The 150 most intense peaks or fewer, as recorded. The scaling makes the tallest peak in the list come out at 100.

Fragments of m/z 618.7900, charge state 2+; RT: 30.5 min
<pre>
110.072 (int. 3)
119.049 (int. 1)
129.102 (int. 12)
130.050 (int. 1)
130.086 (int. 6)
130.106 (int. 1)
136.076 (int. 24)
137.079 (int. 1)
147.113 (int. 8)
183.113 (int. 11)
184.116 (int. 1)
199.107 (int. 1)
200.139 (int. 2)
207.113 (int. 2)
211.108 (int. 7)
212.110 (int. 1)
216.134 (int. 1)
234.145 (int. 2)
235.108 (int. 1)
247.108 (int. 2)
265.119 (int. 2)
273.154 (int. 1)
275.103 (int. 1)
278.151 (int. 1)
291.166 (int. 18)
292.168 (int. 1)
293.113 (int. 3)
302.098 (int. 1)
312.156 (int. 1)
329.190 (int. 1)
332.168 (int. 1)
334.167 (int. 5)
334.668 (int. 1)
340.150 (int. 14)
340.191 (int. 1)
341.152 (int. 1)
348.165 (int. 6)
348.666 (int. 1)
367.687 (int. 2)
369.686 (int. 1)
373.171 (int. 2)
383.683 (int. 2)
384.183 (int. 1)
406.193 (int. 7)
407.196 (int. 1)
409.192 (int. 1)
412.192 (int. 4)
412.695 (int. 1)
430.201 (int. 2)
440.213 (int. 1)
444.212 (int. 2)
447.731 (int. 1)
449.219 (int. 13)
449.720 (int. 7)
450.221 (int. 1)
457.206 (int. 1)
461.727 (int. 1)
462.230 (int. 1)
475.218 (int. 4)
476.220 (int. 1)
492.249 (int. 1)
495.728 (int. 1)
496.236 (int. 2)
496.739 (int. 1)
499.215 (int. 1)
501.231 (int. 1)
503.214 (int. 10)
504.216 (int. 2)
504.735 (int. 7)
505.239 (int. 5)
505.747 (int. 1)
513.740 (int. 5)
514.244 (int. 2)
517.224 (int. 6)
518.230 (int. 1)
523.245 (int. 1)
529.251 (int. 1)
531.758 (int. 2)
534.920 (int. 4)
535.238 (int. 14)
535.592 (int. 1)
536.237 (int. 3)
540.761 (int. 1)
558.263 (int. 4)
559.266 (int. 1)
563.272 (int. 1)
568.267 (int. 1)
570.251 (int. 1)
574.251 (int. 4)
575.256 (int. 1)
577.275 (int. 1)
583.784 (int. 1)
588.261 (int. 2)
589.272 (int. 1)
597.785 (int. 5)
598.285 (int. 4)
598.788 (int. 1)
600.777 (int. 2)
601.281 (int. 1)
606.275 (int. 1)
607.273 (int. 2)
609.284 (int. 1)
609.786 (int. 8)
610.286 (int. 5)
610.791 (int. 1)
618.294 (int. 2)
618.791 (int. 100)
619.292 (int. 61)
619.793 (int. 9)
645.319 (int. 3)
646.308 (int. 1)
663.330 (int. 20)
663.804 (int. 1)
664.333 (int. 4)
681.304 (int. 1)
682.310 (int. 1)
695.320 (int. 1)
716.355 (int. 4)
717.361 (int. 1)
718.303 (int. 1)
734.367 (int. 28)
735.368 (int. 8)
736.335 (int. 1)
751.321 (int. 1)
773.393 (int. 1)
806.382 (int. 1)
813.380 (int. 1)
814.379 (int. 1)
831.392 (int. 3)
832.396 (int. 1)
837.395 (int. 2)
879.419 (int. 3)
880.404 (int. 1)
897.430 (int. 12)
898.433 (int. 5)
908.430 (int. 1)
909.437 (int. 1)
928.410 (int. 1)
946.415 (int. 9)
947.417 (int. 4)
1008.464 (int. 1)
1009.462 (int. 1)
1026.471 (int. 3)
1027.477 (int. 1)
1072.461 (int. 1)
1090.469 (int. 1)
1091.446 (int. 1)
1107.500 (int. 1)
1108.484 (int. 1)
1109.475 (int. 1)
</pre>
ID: (-17.03)-QVEYAKEDGSK
Est. probability: 99%
Competing matches: none close
PTMs: cyclisation to pyroglutamate on the N-terminus | Calculated mass: 1235.5670 Da | Error: -1.3 ppm | Cleavages seen: 10 of 10 | Observed mass: 1235.565 Da | Residues whose order the peaks leave open: none
Fragment matches:
p^2 618.791
p^2 isotope 619.292
y7 734.367
imm(Y) 136.076
y6 663.330
y3 291.166
b3 340.150
y5 535.238
y8^2 449.219
y1-18 129.102
y8 897.430
a2 183.113
b4 503.214
p^2 2nd isotope 619.793
b8 946.415
y7 isotope 735.368
y1 147.113
p-18^2 609.786
y9-18^2 504.735
y4 406.193
b2 211.108
y8^2 isotope 449.720
y5-18 517.224
y1-17 130.086
p-18^2 isotope 610.286
y8 isotope 898.433
y9^2 513.740
y9-18^2 isotope 505.239
a4 475.218
b8 isotope 947.417
y6 isotope 664.333
y7-18 716.355
b5 574.251
y9 1026.471
b7 831.392
y6-18 645.319
internal EY 293.113
y8-18 879.419
y5 isotope 536.237
y2 234.145
b4 isotope 504.216
internal AK 200.139
y9^2 isotope 514.244
y7^2 367.687
internal KED 373.171
internal EY-28 265.119
internal YA-28 207.113
b3 isotope 341.152
b5 isotope 575.256
y7-18 isotope 717.361
y9-18 1008.464
y3 isotope 292.168
imm(Y) isotope 137.079
y5-18 isotope 518.230
a3 312.156
y8^2 2nd isotope 450.221
y3-18 273.154
y9 isotope 1027.477
y2-18 216.134
y8-18^2 440.213
b7 isotope 832.396
y4 isotope 407.196
y8-17 880.404
b7-18 813.380
y6^2 332.168
y6-17 646.308
a4 isotope 476.220
b10-18 1072.461
a2 isotope 184.116
p-18^2 2nd isotope 610.791
y1-18 isotope 130.106
internal EDG 302.098
b8-18 928.410
internal YA 235.108
b7-18 isotope 814.379
y9-18 isotope 1009.462
y10^2 563.272
b2 isotope 212.110
b10 1090.469
internal EY-18 275.103

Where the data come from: Species sampled: Homo sapiens. Digestion: trypsin. The experiment used HCD for fragmentation.